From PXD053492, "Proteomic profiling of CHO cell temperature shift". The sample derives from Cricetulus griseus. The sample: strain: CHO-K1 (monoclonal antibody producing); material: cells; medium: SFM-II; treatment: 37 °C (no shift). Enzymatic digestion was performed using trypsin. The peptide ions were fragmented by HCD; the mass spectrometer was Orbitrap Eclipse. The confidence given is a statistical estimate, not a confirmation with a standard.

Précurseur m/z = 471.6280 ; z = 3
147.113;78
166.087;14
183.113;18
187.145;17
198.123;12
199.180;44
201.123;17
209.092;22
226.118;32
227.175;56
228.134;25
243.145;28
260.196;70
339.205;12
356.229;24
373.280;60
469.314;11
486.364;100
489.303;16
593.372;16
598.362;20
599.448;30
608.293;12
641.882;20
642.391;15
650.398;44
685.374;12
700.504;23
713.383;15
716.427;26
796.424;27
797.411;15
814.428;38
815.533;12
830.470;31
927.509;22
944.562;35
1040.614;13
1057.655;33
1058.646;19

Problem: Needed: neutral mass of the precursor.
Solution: That works out to 1411.862 Da: (m/z − 1.00728) × 3.

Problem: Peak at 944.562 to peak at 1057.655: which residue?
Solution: The residue matching the gap of 113.093 is leucine or isoleucine (L/I), residue mass 113.084.

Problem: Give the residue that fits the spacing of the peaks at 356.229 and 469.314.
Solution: Here the gap is 113.085, a match for leucine or isoleucine (L/I) with its residue mass of 113.084.

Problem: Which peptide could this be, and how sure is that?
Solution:
* LNKLEDTIILIK (99%)

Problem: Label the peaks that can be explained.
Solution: 147.113 is y1, 187.145 is y3^2, 199.180 is int(II-CO), 227.175 is int(II), 228.134 is b2, 243.145 is int(NK), 260.196 is y2, 339.205 is b3-NH3, 356.229 is b3, 373.280 is y3, 469.314 is b4, 486.364 is y4, 593.372 is y10^2, 598.362 is b5, 599.448 is y5, 641.882 is y11-NH3^2, 650.398 is y11^2, 700.504 is y6, 713.383 is b6, 796.424 is b7-H2O, 797.411 is b7-NH3, 814.428 is b7, 815.533 is y7, 927.509 is b8, 944.562 is y8, 1040.614 is b9, 1057.655 is y9

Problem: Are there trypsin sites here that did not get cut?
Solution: Missed cleavage count: 1; located after K3.

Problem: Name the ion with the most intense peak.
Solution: You are looking at y4 at m/z 486.364, which corresponds to the last 4 residues (ILIK), charge 1+.